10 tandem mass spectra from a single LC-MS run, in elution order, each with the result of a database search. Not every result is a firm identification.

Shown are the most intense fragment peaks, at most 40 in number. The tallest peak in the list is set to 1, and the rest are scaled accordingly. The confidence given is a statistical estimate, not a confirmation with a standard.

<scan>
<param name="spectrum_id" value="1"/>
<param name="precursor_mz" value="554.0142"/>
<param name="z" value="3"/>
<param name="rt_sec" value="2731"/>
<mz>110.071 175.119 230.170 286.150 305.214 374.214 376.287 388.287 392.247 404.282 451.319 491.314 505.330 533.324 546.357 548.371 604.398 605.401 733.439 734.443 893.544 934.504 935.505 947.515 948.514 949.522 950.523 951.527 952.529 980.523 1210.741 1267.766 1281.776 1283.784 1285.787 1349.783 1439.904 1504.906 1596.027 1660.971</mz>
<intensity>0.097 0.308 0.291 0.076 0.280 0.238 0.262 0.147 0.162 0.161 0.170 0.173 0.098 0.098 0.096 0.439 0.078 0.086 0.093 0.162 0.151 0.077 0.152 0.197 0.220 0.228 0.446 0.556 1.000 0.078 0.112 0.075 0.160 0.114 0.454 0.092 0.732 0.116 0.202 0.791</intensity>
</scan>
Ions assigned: -
Peptide candidates: unknown

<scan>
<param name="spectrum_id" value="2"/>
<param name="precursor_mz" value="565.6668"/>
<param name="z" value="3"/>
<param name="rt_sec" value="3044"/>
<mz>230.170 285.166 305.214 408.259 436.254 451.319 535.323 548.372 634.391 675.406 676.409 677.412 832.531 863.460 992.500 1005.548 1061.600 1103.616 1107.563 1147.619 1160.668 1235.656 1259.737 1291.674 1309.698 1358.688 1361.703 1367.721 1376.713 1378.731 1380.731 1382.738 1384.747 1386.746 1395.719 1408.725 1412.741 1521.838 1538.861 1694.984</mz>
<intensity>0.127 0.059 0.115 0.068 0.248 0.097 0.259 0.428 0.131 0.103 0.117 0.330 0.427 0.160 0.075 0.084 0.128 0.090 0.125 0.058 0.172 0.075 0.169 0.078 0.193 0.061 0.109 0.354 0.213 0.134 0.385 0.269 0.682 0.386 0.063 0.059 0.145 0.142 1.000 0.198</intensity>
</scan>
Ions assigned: {"451.319": "y1", "1160.668": "y7", "1259.737": "y8", "436.254": "b1", "535.323": "b2", "408.259": "a1", "1694.984": "parent", "305.214": "tag ion"}
Peptide candidates:
- [+304.2071]-MVSHSELRK[+304.2071] | good
Monoisotopic mass: 1693.9795 Da
Error: -0.5 ppm
Bond coverage: 3 of 8
From protein: Phosphoserine phosphatase (Psph, Q99LS3)
Position in protein: 1-9
Residues the ladder does not order: S3-R8

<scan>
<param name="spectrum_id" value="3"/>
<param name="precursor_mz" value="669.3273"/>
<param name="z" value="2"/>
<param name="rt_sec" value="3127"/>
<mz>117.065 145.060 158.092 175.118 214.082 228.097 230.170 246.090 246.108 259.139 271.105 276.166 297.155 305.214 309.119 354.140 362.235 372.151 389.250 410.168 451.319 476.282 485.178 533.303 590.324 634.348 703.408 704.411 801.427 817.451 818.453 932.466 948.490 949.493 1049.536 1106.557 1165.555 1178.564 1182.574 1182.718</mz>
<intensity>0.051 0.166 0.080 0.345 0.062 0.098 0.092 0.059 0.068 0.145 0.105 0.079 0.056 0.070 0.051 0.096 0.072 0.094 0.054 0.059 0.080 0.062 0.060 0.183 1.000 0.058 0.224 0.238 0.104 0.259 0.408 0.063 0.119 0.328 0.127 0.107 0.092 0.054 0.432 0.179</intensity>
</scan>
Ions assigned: -
Peptide candidates: not identified

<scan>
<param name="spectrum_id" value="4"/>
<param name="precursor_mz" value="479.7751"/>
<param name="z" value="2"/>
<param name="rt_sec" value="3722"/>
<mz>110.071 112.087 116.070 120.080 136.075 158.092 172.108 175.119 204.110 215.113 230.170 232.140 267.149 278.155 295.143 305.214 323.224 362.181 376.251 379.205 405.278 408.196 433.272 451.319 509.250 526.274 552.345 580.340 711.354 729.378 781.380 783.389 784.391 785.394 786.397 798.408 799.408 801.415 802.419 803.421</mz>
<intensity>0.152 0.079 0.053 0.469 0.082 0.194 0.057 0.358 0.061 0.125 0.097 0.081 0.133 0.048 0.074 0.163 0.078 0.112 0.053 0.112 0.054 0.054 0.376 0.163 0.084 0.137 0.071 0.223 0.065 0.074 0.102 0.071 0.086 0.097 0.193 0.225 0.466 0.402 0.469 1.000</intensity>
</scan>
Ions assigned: -
Peptide candidates: no reliable match

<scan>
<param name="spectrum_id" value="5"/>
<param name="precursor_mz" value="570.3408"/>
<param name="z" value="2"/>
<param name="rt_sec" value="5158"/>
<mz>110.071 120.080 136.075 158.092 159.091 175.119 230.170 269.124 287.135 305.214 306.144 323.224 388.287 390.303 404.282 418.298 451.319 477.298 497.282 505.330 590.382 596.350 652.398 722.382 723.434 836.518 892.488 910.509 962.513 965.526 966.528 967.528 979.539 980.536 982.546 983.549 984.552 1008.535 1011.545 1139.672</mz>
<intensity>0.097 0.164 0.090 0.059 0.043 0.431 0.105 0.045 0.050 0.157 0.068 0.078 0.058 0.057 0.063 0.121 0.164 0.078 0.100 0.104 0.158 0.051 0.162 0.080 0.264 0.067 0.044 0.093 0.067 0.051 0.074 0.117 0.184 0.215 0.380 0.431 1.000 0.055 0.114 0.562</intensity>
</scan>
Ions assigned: {"175.119": "y1", "722.382": "y6", "418.298": "b1", "505.330": "b2", "652.398": "b3", "723.434": "b4", "836.518": "b5", "158.092": "y1-NH3", "287.135": "y2-NH3", "390.303": "a1", "1139.672": "parent", "306.144": "internal SFA", "120.080": "Imm-F", "305.214": "tag ion"}
Peptide candidates:
- [+304.2071]-LSFALER | good
Monoisotopic mass: 1138.6671 Da
Error: -0.0 ppm
Bond coverage: 6 of 6
From protein: CST complex subunit CTC1 (Ctc1, Q5SUQ9)
Position in protein: 1152-1158
Residues the ladder does not order: none

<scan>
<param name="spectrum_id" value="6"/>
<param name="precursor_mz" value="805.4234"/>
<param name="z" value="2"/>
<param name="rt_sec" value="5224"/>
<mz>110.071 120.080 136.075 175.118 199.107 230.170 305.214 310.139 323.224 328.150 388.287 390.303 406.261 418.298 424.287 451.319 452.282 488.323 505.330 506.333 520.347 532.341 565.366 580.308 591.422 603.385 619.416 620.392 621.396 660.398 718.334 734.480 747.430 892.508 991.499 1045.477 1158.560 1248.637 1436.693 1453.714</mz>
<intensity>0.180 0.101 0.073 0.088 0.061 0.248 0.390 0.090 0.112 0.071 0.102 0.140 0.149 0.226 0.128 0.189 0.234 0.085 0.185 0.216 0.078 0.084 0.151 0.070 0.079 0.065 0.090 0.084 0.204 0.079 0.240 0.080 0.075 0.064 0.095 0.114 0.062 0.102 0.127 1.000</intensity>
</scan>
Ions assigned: {"718.334": "y6", "1045.477": "y9", "1158.560": "y10", "452.282": "b1", "565.366": "b2", "892.508": "b5", "424.287": "a1", "120.080": "Imm-F", "305.214": "tag ion"}
Peptide candidates:
- [+304.2071]-FLPTELREDEG | tentative

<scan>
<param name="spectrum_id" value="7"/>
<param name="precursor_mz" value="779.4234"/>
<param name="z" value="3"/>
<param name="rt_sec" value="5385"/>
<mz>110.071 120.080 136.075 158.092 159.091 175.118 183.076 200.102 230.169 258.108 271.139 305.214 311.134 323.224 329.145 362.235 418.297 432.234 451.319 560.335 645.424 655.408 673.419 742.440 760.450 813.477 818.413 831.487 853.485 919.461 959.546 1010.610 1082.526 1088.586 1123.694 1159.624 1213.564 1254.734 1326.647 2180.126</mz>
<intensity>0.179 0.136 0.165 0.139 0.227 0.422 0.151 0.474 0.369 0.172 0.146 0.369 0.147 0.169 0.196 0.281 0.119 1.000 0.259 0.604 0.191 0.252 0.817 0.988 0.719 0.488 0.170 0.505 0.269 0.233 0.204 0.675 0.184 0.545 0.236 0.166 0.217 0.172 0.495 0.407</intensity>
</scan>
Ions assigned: -
Peptide candidates: unknown

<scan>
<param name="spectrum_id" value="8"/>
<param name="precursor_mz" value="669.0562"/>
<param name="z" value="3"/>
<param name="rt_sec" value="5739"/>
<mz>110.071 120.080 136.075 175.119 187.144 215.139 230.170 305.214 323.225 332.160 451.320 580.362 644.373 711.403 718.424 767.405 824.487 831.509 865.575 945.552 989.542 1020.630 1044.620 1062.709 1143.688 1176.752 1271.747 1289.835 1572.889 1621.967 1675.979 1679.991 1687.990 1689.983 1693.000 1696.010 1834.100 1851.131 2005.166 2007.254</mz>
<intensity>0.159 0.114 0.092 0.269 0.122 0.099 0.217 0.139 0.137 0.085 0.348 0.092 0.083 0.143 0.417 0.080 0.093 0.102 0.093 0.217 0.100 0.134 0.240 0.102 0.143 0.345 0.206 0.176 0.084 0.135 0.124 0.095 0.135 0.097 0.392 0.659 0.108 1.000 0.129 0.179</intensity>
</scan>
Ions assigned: -
Peptide candidates: unknown

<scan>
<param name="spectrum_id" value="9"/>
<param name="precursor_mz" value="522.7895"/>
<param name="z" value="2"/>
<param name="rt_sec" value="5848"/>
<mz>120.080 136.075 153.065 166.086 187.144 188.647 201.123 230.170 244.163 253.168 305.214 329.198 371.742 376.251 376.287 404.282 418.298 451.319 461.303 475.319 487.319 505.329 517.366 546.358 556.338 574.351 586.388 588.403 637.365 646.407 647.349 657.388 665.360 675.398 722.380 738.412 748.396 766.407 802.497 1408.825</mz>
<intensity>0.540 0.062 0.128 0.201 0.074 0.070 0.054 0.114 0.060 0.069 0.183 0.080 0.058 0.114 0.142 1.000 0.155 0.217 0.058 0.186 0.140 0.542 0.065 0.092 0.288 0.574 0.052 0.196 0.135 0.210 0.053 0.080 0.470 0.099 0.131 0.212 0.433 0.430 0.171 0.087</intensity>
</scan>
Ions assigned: -
Peptide candidates: not identified

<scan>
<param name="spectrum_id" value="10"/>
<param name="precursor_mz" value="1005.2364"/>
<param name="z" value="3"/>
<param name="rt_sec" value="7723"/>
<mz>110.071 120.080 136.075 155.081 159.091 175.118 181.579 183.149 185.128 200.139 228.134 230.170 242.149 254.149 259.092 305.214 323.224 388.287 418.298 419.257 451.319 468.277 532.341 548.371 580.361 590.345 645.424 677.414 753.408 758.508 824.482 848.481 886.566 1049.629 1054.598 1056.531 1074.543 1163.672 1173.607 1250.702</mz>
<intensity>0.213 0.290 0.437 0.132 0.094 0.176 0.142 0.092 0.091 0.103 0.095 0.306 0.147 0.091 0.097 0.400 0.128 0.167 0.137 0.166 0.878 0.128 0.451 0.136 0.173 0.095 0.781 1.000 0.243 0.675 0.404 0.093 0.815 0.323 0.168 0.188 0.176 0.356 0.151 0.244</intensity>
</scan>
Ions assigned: -
Peptide candidates: none found
Part of the spectrum fits: [+304.2071]-NLLLQYNSGEELAVNIIFPEK[+304.2071] [z=3] - y1 451.319, b2 532.341, y2 580.361, b3 645.424, y3 677.414, b4 758.508, y4 824.482, b5 886.566, b6 1049.629, b7 1163.672, b8 1250.702

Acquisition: This one is from Mus musculus. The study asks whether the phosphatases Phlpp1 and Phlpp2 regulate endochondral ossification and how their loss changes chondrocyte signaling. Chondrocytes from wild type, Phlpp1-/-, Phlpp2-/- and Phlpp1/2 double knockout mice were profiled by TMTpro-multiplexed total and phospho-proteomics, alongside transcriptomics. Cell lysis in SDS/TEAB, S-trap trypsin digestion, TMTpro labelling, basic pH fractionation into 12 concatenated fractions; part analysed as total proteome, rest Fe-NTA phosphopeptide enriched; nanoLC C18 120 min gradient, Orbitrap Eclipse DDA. Sample details: material: chondrocytes; extract: total protein (unenriched); fraction: 12. The digesting enzyme was trypsin.